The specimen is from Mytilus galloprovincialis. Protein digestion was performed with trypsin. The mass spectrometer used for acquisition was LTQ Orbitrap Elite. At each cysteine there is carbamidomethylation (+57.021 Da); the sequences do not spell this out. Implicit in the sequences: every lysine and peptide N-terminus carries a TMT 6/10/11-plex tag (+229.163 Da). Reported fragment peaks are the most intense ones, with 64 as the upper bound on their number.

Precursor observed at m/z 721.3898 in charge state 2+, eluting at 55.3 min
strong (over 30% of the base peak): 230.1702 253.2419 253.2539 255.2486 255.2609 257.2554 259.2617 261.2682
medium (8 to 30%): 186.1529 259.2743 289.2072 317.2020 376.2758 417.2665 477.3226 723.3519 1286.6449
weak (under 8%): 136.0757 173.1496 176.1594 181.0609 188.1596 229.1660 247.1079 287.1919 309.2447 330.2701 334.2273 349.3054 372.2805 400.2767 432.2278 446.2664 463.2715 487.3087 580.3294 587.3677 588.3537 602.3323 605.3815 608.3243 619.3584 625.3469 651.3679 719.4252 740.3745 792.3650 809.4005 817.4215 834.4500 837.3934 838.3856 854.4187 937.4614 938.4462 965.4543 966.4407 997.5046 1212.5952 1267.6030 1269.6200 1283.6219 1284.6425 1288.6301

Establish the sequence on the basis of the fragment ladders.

In neutral form, the 2+ precursor at m/z 721.3898 has a mass of 1440.765 Da.

y fragments, read from the C-terminus, starting with one water and one proton (19.018):
y1 376.2758: +357.2580 = K(+229.16)
y2 477.3226: +101.0468 = T
y3 605.3815: +128.0589 = Q
y4 719.4252: +114.0437 = N
y5 834.4500: +115.0248 = D
Last y ion to MH+: 607.32 = unidentified residues

b series (read from the N-terminus; start 1.007, a proton):
b1 317.2020: +316.1947 = S with the terminal +229.16
b3 608.3243: +291.1223 = a gap consistent with Q + Y
b4 723.3519: +115.0276 = D
b5 837.3934: +114.0415 = N
b6 965.4543: +128.0609 = Q
From the last b ion up to MH+ less water: 458.31 = a gap consistent with K(+229.16) + T

The steps fix S(291.1223 Da)DNQTK, where a mass stands for residues that they leave open.

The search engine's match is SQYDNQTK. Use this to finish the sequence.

The gap of 291.1223 is QY, calculated 291.122.
Total: 1440.761 Da calculated, 1440.765 Da from the precursor.

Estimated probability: 99%
Interpreted peaks:
* 230.1702 = tag ion
* 723.3519 = b4
* 317.2020 = b1
* 376.2758 = y1
* 417.2665 = a2
* 289.2072 = a1
* 477.3226 = y2
* 719.4252 = y4
* 837.3934 = b5
* 608.3243 = b3
* 580.3294 = a3
* 605.3815 = y3
* 834.4500 = y5
* 965.4543 = b6
* 937.4614 = a6
* 136.0757 = imm(Y)
* 809.4005 = a5
* 817.4215 = y5-NH3
* 588.3537 = y3-NH3
* 587.3677 = y3-H2O